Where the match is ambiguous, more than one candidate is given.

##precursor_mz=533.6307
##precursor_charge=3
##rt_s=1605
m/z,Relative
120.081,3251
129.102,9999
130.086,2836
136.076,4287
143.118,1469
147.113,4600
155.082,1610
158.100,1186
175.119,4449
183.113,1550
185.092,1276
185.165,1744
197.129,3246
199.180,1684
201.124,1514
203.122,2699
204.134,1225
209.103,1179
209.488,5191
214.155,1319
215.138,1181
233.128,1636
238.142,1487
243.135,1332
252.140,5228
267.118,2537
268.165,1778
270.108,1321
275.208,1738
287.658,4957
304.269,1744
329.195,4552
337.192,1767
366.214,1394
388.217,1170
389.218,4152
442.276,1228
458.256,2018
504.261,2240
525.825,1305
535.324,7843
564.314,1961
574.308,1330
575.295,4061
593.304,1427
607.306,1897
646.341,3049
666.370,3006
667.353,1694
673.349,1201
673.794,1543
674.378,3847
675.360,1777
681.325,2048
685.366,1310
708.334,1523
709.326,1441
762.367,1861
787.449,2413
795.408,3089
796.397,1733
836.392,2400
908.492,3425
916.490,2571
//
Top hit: QLAAHAVLEMPYKK, 0.90
Molecular formula: C73H119N19O19S | Calculated mass: 1597.8650 Da | Intensity explained: 48% | Neutral mass: 1597.870 Da
Matched peaks: y(1)-H2O = 129.102, y(1)-NH3 = 130.086, imm. Y = 136.076, y(1) = 147.113, a(2) = 214.155, b(5)-H2O 2+ = 252.140, y(4) 2+ = 268.165, y(2) = 275.208, b(6)-H2O 2+ = 287.658, b(7)-H2O 2+ = 337.192, b(4)-H2O = 366.214, int(PYK) = 389.218, b(9)-H2O 2+ = 458.256, b(5)-NH3 = 504.261, y(4) = 535.324, b(6)-H2O = 574.308, b(6)-NH3 = 575.295, y(5) = 666.370, b(8)-NH3 = 787.449, y(6) = 795.408, y(7) = 908.492, b(9)-NH3 = 916.490

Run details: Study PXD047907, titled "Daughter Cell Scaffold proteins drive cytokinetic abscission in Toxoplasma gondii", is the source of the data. Derived from Toxoplasma gondii GT1. The sample: material: tachyzoites. Digest: trypsin. Data were collected on Q Exactive.